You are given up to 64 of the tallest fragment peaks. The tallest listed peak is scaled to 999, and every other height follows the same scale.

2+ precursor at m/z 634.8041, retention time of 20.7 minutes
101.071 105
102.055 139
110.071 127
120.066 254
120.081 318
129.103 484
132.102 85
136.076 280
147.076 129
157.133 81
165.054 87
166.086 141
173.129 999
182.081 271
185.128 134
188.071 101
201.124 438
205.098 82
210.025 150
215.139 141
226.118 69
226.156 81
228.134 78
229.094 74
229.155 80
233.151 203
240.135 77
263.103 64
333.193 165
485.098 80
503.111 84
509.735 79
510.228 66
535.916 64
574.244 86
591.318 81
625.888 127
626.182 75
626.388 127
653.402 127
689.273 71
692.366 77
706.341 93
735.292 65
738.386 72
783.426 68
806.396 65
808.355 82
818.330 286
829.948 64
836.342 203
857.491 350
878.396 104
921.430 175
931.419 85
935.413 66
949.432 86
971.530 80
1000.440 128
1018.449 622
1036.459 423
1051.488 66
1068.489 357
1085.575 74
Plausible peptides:
1. SLFDKDGDGTIT | very high, 99%
Calculated monoisotopic mass: 1267.5932 Da | Mass error: +0.3 ppm | Backbone bonds with an ion: 9 of 11 | Protein's organism: Homo sapiens | Precursor neutral mass: 1267.594 Da
Assigned peaks: y1 at 120.07, y2 at 233.15, y8 at 806.40, y9 at 921.43, y10 at 1068.49, b2 at 201.12, b5 at 591.32, b6 at 706.34, b8 at 878.40, b9 at 935.41, b10 at 1036.46, y1-H2O at 102.06, y2-H2O at 215.14, b10-H2O at 1018.45, b10-H2O++ at 509.74, b10-NH3++ at 510.23, a2 at 173.13, int. FD at 263.10, imm(F) at 120.08

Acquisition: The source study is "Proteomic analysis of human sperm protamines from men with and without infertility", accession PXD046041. The origin of the sample is Homo sapiens. Digestion of the proteins employed chymotrypsin. Analysis was carried out on Orbitrap Fusion Lumos.